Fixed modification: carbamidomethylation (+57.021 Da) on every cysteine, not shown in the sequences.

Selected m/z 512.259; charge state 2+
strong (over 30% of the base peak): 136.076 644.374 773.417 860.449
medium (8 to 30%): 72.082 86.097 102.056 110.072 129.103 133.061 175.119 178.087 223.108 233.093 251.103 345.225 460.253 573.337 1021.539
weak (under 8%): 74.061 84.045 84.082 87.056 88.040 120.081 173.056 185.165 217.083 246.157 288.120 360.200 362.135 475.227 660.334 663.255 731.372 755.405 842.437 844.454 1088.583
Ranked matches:
* YSEALDVAR - high, 99%
Modified residues: none | Bonds covered: 8 of 8 | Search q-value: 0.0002
Peak annotations: imm. V 72.082, imm. E-H2O 84.045, imm. L/I 86.097, imm. D 88.040, imm. E 102.056, imm. Y 136.076, y1 175.119, internal SE 217.083, a2 223.108, b2-H2O 233.093, y2 246.157, b2 251.103, internal SEA 288.120, y3 345.225, b3-H2O 362.135, y4 460.253, y5 573.337, y6 644.374, y7-H2O 755.405, y7 773.417, y8-H2O 842.437, y8 860.449

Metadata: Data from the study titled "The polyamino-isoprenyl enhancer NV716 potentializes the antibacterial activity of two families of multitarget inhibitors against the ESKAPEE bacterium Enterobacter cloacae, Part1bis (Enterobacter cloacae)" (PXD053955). Sample species: Enterobacter cloacae. Conditions of this sample: strain: ATCC 23355; material: cell lysate; extract: streptavidin enrichment of click-labelled proteins. Protein digestion was performed with trypsin. Data acquired on Q Exactive Plus. Fragment peaks have been charge-reduced to 1+ wherever their charge could be determined.